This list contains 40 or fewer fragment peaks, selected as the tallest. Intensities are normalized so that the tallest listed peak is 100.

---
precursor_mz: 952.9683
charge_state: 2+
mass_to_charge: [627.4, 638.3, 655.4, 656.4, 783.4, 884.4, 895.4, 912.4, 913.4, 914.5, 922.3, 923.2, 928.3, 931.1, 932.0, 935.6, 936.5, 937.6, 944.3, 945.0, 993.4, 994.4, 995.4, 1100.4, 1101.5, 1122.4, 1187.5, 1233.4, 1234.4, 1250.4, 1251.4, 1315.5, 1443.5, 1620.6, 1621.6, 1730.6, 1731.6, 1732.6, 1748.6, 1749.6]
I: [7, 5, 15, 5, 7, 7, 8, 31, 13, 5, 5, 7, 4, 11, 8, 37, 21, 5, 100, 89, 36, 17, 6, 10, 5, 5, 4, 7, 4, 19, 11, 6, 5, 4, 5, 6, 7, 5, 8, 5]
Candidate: RQLQEQEGMSQQSVTR
Match confidence: 99%
Modifications: none
Theoretical neutral mass: 1903.9170 Da
Precursor mass error: +2.6 ppm
Share of listed intensity explained: 62%
Bonds covered: 9 of 15
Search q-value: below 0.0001
From protein: Myosin tail domain-containing protein (BEMITA_LOCUS10627, A0A9P0ADE7)
Protein positions: 560-575
Organism: Bemisia tabaci
Observed mass: 1903.922 Da
Residues the ladder does not order: L3-E5, G8-M9, S13-R16
Interpreted peaks:
993.4 → y9
1122.4 → y10
1250.4 → y11
1620.6 → y14
1748.6 → y15
655.4 → b5
783.4 → b6
912.4 → b7
1100.4 → b9
1187.5 → b10
1315.5 → b11
1443.5 → b12
1233.4 → y11-17
638.3 → b5-17
895.4 → b7-17
627.4 → a5
884.4 → a7
944.3 → precursor-18^2+
656.4 → b5 isotope
913.4 → b7 isotope
994.4 → y9 isotope
1101.5 → b9 isotope
1234.4 → y11-17 isotope
1251.4 → y11 isotope
1621.6 → y14 isotope
1749.6 → y15 isotope

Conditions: Material from Bemisia tabaci was analysed. The protease here was trypsin. The mass spectrometer was LTQ Orbitrap Velos. Expect fragment mass errors of up to 0.5 m/z.